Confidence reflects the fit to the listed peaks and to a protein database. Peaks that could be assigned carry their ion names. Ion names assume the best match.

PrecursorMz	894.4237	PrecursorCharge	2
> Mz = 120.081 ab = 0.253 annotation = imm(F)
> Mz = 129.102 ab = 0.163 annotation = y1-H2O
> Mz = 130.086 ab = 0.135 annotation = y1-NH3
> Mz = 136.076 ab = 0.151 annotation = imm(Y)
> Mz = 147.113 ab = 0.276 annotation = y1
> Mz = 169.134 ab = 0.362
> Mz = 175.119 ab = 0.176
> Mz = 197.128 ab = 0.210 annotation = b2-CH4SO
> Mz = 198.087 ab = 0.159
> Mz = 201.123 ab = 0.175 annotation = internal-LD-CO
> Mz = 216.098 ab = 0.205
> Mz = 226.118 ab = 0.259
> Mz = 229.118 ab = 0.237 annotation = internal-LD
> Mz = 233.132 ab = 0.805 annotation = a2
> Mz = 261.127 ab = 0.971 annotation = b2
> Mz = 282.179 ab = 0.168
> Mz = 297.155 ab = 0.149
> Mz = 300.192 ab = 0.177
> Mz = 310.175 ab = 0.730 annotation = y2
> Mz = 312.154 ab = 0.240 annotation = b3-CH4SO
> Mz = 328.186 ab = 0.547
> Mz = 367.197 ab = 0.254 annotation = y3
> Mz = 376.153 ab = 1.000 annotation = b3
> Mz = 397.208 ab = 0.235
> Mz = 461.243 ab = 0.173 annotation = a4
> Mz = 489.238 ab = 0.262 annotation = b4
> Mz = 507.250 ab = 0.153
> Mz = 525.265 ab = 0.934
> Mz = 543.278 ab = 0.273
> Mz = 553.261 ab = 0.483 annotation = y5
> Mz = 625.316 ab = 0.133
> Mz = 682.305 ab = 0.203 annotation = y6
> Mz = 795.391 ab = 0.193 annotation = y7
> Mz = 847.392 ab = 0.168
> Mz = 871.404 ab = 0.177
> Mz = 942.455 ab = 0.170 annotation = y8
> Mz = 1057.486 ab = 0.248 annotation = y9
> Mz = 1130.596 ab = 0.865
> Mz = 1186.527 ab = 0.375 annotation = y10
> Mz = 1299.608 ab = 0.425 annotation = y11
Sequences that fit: {"M[Oxidation]LDILEDFLEGEGYK": "99%"}
Molecular formula: C80H122N16O28S
Monoisotopic mass: 1786.8335 Da
Matched intensity: 61%
Bond coverage: 12 of 14
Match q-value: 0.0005
Neutral mass: 1786.833 Da
Residues the ladder does not order: M1-L2, G11-E12

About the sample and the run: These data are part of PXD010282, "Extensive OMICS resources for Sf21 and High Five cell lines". Species listed for the study: Spodoptera frugiperda and Trichoplusia ni. Recorded for this sample: strain: Sf21; material: cells; extract: tryptic peptides, high pH reversed-phase prefractionated; method: MaxQuant Andromeda peak list, HCD FTMS. The enzyme used for digestion was trypsin. Multiply charged fragments may be listed at their singly charged m/z, since the data were charge-deconvoluted.